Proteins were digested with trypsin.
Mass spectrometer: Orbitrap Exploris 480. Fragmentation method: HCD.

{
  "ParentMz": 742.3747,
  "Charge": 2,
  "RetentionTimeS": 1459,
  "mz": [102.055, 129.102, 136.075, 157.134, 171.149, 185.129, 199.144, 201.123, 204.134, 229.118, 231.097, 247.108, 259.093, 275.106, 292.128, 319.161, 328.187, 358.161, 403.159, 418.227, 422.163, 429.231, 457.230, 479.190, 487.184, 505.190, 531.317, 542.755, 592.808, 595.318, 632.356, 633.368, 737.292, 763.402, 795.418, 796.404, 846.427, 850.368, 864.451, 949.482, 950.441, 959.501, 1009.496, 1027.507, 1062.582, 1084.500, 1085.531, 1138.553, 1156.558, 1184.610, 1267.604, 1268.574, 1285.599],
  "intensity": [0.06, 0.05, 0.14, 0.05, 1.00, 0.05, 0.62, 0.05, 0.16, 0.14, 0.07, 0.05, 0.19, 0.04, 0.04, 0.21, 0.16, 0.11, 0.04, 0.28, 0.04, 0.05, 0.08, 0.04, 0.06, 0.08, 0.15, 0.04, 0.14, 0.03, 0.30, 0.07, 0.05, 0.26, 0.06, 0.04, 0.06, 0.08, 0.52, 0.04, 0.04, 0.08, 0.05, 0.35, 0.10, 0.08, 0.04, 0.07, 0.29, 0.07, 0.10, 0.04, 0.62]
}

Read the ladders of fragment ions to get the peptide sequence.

The precursor at m/z 742.3747, charge 2+, has a neutral mass of 1482.735 Da.

In the y series, reading runs from the C-terminus and begins at water plus a proton (19.018):
y2 204.134: +185.116 = possibly G + K
y3 319.161: +115.027 = D
y4 418.227: +99.066 = V
y5 531.317: +113.090 = L/I
y6 632.356: +101.039 = T
y7 763.402: +131.046 = M
y8 864.451: +101.049 = T
y9 1027.507: +163.056 = Y
y10 1156.558: +129.051 = E
y11 1285.599: +129.041 = E
Difference between MH+ and the last y ion: 198.14 = maybe V + V

Starting from a proton (1.007), the b series reads from the N-terminus:
b2 199.144: +198.137 = maybe V + V
b3 328.187: +129.043 = E
b4 457.230: +129.043 = E

From these steps alone: [198.137 Da]EEYTMTLVD[185.116 Da]. Mass does not tell L from I, so L stands for either.

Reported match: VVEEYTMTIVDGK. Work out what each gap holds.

198.137 = VV (calculated 198.137)
185.116 = GK (calculated 185.116)
Total: 1482.728 Da calculated, 1482.735 Da from the precursor.

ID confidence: good
Fragment matches: E immonium = 102.055, y1-H2O = 129.102, Y immonium = 136.075, a2 = 171.149, b2 = 199.144, int. VE-CO = 201.123, y2 = 204.134, int. VE = 229.118, int. EE-CO = 231.097, int. EE = 259.093, y3 = 319.161, b3 = 328.187, int. VEE = 358.161, y4 = 418.227, b4 = 457.230, y5 = 531.317, y6 = 632.356, y7 = 763.402, y8-H2O = 846.427, y8 = 864.451, y9-H2O = 1009.496, y9 = 1027.507, y10-H2O = 1138.553, y10 = 1156.558, y11-H2O = 1267.604, y11-NH3 = 1268.574, y11 = 1285.599